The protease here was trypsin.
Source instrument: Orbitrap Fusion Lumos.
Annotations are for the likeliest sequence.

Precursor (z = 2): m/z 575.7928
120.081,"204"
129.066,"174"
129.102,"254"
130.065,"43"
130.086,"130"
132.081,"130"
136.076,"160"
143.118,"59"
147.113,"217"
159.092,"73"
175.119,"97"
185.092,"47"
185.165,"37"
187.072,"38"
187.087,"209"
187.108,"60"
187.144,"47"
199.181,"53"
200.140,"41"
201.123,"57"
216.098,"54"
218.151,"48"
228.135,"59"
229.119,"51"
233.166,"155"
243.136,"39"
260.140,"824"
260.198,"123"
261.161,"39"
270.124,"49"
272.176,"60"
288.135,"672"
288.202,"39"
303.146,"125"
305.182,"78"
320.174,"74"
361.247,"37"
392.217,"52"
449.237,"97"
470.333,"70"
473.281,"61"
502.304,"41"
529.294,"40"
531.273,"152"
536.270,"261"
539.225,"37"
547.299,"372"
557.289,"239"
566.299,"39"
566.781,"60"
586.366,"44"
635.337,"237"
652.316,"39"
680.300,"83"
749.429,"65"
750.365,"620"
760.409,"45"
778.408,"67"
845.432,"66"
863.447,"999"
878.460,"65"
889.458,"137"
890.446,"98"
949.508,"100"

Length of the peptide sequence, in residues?
A total of 11 residues.

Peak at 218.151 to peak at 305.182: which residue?
It works out to 87.031, which fits serine (S) (residue mass 87.032).

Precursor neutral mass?
Result 1149.571 Da; calc: (m/z − 1.00728) × 2.

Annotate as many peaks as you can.
129.102,y1-18
130.086,y1-17
147.113,y1
159.092,imm W
187.108,VS internal
200.140,y2-18
201.123,y2-17
218.151,y2
229.119,ID internal
260.140,a2
270.124,b2-18
288.135,b2
305.182,y3
392.217,y4
449.237,y5
536.270,y6
566.781,p-18(2+)
635.337,y7
750.365,y8
845.432,y9-18
863.447,y9

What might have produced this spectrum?
TWIDVSGSSAK (99%)

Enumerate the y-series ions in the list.
y1, y2, y3, y4, y5, y6, y7, y8 and y9.

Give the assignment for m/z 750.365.
m/z 750.365 is labelled y8, which refers to the last 8 residues (DVSGSSAK), charge 1+.

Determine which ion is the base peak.
m/z 863.447 is identified as y9, representing the last 9 residues (IDVSGSSAK), charge 1+.

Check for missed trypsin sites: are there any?
None.